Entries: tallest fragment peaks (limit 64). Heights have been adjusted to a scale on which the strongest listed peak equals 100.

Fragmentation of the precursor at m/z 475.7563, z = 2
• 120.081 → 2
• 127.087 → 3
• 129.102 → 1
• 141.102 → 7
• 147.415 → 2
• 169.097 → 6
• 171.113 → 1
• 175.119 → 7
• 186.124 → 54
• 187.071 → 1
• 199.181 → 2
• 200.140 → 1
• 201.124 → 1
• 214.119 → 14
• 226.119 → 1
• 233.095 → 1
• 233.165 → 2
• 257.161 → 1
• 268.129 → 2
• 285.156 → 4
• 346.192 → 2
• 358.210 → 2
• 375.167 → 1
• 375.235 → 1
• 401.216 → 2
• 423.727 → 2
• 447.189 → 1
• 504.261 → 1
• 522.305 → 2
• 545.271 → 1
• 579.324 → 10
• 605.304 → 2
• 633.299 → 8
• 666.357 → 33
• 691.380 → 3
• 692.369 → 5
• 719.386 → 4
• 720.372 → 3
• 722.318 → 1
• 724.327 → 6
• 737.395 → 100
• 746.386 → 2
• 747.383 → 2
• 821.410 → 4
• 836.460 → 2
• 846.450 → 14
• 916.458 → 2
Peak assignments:
| m/z | ion |
|---|---|
| 120.08 | imm(F) |
| 171.11 | internal VA |
| 175.12 | y1 |
| 186.12 | a2 |
| 201.12 | internal TV |
| 214.12 | b2 |
| 257.16 | a3 |
| 268.13 | b3-NH3 |
| 285.16 | b3 |
| 358.21 | y3-NH3 |
| 375.24 | y3 |
| 522.31 | y4 |
| 579.32 | y5 |
| 666.36 | y6 |
| 719.39 | y7-H2O |
| 720.37 | y7-NH3 |
| 737.40 | y7 |
| 836.46 | y8 |
Rank 1: NVASGFTVR
P(correct): 0.99
Modifications: none
Chemical formula: C41H67N13O13
Calculated monoisotopic mass: 949.4981 Da
Mass error: -0.1 ppm
Share of listed intensity explained: 74%
Bond coverage: 7 of 8
Measured neutral mass: 949.498 Da
Order not fixed by the main ion series: T7-V8

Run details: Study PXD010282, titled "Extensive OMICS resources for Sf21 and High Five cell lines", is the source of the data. The study covers Spodoptera frugiperda and Trichoplusia ni. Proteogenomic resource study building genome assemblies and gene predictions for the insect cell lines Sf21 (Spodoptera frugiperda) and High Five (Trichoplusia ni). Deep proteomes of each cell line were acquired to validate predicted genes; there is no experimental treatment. Digestion: trypsin. Fragments with a clear isotope pattern were recalculated as singly charged ions.